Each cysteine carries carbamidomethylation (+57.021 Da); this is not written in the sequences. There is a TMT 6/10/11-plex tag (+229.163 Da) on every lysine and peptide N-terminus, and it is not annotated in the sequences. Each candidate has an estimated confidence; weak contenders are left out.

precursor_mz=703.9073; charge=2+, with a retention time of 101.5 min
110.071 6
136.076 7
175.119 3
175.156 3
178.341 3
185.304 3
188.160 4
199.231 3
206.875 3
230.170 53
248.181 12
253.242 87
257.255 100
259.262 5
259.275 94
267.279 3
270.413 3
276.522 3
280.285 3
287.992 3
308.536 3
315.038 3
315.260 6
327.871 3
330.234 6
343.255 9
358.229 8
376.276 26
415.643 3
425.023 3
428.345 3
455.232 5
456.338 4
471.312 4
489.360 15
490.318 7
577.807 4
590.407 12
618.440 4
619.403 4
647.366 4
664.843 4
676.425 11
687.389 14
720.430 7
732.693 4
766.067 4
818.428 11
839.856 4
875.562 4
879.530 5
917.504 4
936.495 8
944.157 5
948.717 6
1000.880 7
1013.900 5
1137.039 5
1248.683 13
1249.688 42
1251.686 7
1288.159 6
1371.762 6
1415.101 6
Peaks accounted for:
376.276 → y1
490.318 → y2
720.430 → y4
936.495 → y6
358.229 → b1
471.312 → b2
687.389 → b4
818.428 → b5
917.504 → b6
330.234 → a1
230.170 → cleaved tag
Peptide: QLSEMVNK
Confidence: 0.90
Calculated mass: 1405.8005 Da | Precursor mass error: -0.3 ppm | Explained intensity: 21% | Protein: Acetyl-coenzyme A synthetase (MGAL_10B012949, A0A8B6CTX1) | Protein's organism: Mytilus galloprovincialis | Observed mass: 1405.800 Da | Stretches of unproven order: S3-E4

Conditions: Sample species: Mytilus galloprovincialis. Experimental condition: run type: fraction series; material: gills; mixed conditions: control, solvent control (acetone) and TDCPP 10 µg/L at 7 and 28 days; extract: high pH reversed-phase peptide fraction; fraction: fraction 5. Digested with trypsin. MS instrument: LTQ Orbitrap Elite.